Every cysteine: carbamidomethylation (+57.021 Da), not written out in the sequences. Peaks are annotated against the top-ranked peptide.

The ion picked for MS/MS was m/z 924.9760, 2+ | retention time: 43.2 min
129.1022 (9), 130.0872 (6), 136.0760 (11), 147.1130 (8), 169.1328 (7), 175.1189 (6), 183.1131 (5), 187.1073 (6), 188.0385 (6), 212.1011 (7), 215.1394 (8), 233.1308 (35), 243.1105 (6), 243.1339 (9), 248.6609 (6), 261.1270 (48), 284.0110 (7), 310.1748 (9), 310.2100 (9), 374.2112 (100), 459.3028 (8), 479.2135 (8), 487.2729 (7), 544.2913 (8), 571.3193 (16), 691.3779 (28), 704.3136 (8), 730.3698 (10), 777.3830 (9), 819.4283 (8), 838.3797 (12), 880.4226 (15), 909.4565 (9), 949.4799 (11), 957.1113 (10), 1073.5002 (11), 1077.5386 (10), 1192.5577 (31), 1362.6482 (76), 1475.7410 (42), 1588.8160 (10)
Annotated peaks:
* 147.1130 = y(1)
* 310.1748 = y(2)
* 691.3779 = y(6)
* 819.4283 = y(7)
* 1077.5386 = y(9)
* 1192.5577 = y(10)
* 1362.6482 = y(12)
* 1475.7410 = y(13)
* 1588.8160 = y(14)
* 261.1270 = b(2)
* 374.2112 = b(3)
* 129.1022 = y(1)-H2O
* 130.0872 = y(1)-NH3
* 310.2100 = b(3)-CH4SO
* 233.1308 = a(2)
* 136.0760 = Y immonium
Possible peptides:
* M(ox)ILIGIDEEQGPQVYK (0.99)
Modified residues: oxidation on M1 | Monoisotopic mass: 1847.9339 Da | Precursor mass error: +1.9 ppm | Matched intensity: 68% | Protein: Proteasome subunit alpha type-6 (PSMA6, P60900) | Measured neutral mass: 1847.937 Da

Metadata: The sample was obtained from Homo sapiens. Dissociation method: HCD.